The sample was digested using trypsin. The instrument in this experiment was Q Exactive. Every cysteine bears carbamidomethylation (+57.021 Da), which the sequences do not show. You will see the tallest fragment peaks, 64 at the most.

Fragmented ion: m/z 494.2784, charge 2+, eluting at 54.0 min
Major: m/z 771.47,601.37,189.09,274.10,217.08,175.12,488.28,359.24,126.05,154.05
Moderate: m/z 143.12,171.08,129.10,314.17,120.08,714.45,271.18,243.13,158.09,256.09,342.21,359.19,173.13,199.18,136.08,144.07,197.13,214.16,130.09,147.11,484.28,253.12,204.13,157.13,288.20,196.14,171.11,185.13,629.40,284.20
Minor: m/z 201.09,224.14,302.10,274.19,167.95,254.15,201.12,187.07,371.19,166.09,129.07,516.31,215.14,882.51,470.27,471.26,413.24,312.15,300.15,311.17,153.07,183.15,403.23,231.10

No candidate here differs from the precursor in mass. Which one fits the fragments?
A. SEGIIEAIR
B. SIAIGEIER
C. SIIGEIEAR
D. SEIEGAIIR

Candidate A: SEGIIEAIR. How many b and y ions match? 9 for A, 2 for B, 3 for C and 4 for D.

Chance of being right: 0.99
Fragment matches: 175.12 -> y1; 288.20 -> y2; 359.24 -> y3; 488.28 -> y4; 601.37 -> y5; 714.45 -> y6; 771.47 -> y7; 217.08 -> b2; 274.10 -> b3; 158.09 -> y1-NH3; 271.18 -> y2-NH3; 342.21 -> y3-NH3; 470.27 -> y4-H2O; 471.26 -> y4-NH3; 882.51 -> y8-H2O; 256.09 -> b3-H2O; 189.09 -> a2; 143.12 -> GI-CO internal; 157.13 -> AI-CO internal; 171.11 -> GI internal; 185.13 -> AI internal; 187.07 -> EG internal; 201.09 -> EA internal; 215.14 -> IE-CO internal; 243.13 -> IE internal; 284.20 -> GII internal; 300.15 -> EGI internal; 314.17 -> IEA internal; 413.24 -> EGII internal